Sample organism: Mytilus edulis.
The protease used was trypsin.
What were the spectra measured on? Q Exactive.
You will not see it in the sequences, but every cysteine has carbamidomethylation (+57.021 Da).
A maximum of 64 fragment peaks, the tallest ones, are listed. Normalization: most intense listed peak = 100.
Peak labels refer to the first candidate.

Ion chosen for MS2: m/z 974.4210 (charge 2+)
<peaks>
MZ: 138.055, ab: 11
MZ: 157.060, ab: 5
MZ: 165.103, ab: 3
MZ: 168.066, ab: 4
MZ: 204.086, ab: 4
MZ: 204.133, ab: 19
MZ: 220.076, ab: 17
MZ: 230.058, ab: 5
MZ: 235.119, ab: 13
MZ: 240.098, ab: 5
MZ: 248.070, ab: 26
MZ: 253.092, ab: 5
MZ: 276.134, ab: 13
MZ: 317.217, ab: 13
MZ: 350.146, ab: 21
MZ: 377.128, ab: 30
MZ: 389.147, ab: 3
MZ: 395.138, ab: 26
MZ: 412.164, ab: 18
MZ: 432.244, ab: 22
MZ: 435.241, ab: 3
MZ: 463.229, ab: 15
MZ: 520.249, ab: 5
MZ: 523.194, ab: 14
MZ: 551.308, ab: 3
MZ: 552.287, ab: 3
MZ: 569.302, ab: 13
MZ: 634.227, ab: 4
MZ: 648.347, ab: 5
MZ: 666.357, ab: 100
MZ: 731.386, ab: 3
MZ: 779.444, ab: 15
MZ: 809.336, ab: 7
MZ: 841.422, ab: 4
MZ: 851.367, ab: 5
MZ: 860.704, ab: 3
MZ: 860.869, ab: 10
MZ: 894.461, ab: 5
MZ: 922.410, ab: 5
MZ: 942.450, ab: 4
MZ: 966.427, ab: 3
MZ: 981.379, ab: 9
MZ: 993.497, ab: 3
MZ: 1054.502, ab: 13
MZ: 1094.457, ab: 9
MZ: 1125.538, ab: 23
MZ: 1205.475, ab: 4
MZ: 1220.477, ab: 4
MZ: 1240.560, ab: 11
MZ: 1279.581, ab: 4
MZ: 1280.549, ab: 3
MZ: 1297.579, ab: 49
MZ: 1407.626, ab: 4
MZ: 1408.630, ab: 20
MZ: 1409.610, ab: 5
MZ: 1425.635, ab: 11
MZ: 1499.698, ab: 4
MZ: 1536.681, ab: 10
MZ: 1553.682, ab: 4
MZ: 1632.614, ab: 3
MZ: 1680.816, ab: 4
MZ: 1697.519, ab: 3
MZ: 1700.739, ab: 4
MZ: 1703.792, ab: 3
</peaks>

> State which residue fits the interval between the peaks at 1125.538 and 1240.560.
Peak-to-peak difference 115.022; matches aspartate (D), residue mass 115.027.

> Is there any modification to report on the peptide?
Modifications to report: none.

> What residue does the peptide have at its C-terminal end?
That is lysine (K).

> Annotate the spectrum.
m/z 204.133: y2
m/z 317.217: y3
m/z 432.244: y4
m/z 569.302: y5
m/z 666.357: y6
m/z 779.444: y7
m/z 894.461: y8
m/z 1054.502: y9
m/z 1125.538: y10
m/z 1240.560: y11
m/z 1297.579: y12
m/z 1425.635: y13
m/z 1553.682: y14
m/z 248.070: b2
m/z 395.138: b3
m/z 523.194: b4
m/z 648.347: y6-H2O
m/z 1279.581: y12-H2O
m/z 1280.549: y12-NH3
m/z 1407.626: y13-H2O
m/z 1536.681: y14-NH3
m/z 230.058: b2-H2O
m/z 377.128: b3-H2O
m/z 634.227: b5-NH3
m/z 220.076: a2
m/z 235.119: int. PH
m/z 253.092: int. HD
m/z 276.134: int. FQ
m/z 350.146: int. PHD
m/z 389.147: int. CDL
m/z 463.229: int. DLPH
m/z 520.249: int. PHDIG

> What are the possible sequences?
CSFQQGDACDLPHDIGK (very strong)

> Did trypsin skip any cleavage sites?
Zero missed sites.

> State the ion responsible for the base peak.
The identity of the m/z 666.357 peak is y6: the last 6 residues (PHDIGK), charge 1+.